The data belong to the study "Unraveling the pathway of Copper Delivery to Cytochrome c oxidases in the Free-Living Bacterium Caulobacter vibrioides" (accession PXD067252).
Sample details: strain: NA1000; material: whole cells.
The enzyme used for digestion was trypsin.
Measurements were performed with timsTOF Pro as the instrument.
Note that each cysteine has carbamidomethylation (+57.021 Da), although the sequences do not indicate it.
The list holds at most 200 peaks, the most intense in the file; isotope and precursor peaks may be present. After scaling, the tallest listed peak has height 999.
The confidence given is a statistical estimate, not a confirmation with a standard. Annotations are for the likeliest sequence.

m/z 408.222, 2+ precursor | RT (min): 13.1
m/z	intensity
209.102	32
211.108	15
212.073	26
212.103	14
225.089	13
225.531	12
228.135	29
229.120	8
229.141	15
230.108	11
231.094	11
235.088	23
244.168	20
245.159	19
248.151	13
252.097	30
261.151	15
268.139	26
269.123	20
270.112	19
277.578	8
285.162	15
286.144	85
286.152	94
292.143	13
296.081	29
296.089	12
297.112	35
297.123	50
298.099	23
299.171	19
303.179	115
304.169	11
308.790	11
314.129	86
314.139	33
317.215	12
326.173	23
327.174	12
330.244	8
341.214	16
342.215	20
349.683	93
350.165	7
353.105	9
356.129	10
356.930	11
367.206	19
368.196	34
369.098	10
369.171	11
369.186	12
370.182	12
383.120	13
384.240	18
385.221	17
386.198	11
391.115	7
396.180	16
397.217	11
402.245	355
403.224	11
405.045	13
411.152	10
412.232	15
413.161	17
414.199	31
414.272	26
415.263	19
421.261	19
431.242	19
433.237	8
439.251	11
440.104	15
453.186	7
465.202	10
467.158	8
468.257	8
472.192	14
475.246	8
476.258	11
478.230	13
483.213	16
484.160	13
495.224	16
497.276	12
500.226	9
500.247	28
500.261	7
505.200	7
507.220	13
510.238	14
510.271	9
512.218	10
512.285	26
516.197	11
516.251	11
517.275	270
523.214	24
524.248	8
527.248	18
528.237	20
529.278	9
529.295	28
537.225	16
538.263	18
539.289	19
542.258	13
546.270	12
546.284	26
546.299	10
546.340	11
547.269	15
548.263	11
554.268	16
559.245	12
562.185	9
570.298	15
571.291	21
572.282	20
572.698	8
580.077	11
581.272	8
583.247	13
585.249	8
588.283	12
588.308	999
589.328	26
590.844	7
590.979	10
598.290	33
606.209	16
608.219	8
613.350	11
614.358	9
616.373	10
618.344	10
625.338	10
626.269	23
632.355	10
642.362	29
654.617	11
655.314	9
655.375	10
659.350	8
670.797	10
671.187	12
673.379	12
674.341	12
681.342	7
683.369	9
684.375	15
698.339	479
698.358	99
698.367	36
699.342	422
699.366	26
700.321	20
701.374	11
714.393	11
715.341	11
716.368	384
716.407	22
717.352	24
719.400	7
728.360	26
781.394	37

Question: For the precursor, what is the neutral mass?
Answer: (m/z − 1.00728) × 2 = 814.429 Da.

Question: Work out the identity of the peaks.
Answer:
| m/z | ion |
|---|---|
| 303.179 | y2 +QR |
| 402.245 | y3 +V |
| 517.275 | y4 +D |
| 588.308 | y5 +A |
| 716.368 | y6 +Q |
| 228.135 | b2 +VQ |
| 299.171 | b3 +A |
| 414.199 | b4 +D |
| 286.152 | y2-NH3 |
| 385.221 | y3-NH3 |
| 500.247 | y4-NH3 |
| 570.298 | y5-H2O |
| 286.144 | y5-NH3++ |
| 698.358 | y6-H2O |
| 349.683 | y6-H2O++ |
| 211.108 | b2-NH3 |
| 699.366 | y6-H2O 13C |

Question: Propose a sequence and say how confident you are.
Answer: VQADVQR
Reliability: secure, 99%
Competing matches: n/a

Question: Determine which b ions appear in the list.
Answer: b2, b3 and b4.